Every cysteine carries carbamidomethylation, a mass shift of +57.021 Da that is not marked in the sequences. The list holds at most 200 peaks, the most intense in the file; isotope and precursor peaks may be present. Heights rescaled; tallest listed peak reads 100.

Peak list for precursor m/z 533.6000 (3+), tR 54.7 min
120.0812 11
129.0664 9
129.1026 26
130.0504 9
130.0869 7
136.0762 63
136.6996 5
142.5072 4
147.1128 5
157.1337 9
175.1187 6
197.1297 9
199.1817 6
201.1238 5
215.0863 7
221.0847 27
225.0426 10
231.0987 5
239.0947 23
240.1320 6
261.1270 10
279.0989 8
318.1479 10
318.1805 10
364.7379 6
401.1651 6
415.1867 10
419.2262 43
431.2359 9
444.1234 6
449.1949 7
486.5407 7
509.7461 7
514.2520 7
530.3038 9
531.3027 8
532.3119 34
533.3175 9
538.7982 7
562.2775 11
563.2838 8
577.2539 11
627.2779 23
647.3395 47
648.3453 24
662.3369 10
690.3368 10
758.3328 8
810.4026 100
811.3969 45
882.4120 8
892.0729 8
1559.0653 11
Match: GAMGIM[Oxidation]LVYDITNGK - low; GAM[Oxidation]GIMLVYDITNGK - very low
The peaks do not settle the modification site.
Observed mass: 1597.778 Da
Ions assigned (best match):
y(1) 147.1128
y(3) 318.1805
y(4) 419.2262
y(6) 647.3395
y(7) 810.4026
b(2) 129.0664
b(6) 577.2539
b(7) 690.3368
y(1)-H2O 129.1026
y(1)-NH3 130.0869
a(7) 662.3369
IM[Oxidation] internal 261.1270
YD internal 279.0989
GIM[Oxidation] internal 318.1479
GIM[Oxidation]L internal 431.2359
Y immonium 136.0762
y(6) isotope 648.3453

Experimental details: The biological material was derived from Homo sapiens. The protease used was trypsin. How were the ions fragmented? By HCD.